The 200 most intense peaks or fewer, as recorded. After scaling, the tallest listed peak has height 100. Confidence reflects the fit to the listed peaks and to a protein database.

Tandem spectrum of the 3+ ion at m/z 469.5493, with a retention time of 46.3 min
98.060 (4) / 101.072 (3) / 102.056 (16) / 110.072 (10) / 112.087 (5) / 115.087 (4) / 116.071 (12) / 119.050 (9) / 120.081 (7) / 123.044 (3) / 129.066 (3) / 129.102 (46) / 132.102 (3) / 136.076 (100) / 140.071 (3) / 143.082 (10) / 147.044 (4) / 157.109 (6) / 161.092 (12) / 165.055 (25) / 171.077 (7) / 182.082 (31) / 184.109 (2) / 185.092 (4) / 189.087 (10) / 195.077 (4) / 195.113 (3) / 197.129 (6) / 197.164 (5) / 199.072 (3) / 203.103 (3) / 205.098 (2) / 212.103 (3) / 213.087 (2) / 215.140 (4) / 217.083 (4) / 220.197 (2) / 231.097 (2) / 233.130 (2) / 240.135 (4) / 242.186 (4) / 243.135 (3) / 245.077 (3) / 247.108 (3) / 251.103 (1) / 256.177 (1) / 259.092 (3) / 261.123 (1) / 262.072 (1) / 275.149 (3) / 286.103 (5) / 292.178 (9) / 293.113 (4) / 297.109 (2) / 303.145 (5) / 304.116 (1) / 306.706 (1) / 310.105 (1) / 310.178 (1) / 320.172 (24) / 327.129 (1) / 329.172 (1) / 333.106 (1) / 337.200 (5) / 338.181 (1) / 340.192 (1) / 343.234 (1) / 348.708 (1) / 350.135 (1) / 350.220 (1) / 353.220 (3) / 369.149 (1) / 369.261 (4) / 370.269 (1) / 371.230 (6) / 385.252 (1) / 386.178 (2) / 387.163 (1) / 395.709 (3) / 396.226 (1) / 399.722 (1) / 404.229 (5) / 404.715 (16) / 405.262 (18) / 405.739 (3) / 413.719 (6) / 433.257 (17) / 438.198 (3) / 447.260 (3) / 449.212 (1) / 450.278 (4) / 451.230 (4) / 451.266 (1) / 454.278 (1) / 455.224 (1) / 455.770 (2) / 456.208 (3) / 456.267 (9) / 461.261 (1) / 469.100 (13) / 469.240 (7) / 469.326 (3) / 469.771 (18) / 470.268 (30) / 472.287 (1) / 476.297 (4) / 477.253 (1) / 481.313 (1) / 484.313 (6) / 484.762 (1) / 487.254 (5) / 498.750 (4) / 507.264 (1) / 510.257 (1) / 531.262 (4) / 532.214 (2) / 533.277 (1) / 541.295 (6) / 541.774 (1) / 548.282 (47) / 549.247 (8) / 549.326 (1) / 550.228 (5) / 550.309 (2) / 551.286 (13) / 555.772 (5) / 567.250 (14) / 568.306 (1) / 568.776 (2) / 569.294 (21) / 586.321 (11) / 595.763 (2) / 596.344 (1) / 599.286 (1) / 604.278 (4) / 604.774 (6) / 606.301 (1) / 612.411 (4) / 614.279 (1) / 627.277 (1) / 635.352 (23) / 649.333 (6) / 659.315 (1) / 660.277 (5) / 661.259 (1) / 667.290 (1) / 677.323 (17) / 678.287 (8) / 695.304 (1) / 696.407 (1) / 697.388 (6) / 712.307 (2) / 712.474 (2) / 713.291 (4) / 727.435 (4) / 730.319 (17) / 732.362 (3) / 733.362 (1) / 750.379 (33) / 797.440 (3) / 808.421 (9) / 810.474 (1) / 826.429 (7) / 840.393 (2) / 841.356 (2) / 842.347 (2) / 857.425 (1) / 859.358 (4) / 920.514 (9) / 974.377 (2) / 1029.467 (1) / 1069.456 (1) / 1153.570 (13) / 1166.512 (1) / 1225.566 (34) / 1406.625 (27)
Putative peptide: RYIDEYRNDY (0.99)
Modifications: none
Calculated mass: 1405.6262 Da
Error: -0.1 ppm
Protein match: Dual specificity protein kinase CLK1 (CLK1, P49759)
Protein positions: 71-80
Protein's organism: Homo sapiens
Measured neutral mass: 1405.626 Da
Fragment matches: 102.056 Imm-E | 112.087 Imm-R-NH3 | 136.076 Imm-Y | 182.082 y1 | 292.178 a2 | 297.109 y2 | 303.145 b2-NH3 | 320.172 b2 | 386.178 RND internal | 405.262 a3 | 433.257 b3 | 449.212 EYR internal | 498.750 b7²⁺ | 531.262 b4-NH3 | 548.282 b4 | 549.247 y4-H2O | 550.228 y4-NH3 | 555.772 b8²⁺ | 567.250 y4 | 604.278 b9-H2O²⁺ | 604.774 b9-NH3²⁺ | 649.333 a5 | 659.315 b5-H2O | 677.323 b5 | 712.307 y5-H2O | 713.291 y5-NH3 | 730.319 y5 | 840.393 b6 | 841.356 y6-H2O | 859.358 y6 | 974.377 y7 | 1069.456 y8-H2O | 1225.566 b9

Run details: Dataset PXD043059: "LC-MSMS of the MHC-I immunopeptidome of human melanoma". Source species: Homo sapiens. Sample conditions: extract: MHC class I immunoprecipitated peptides. The samples were not digested with a protease. MS used: orbitrap.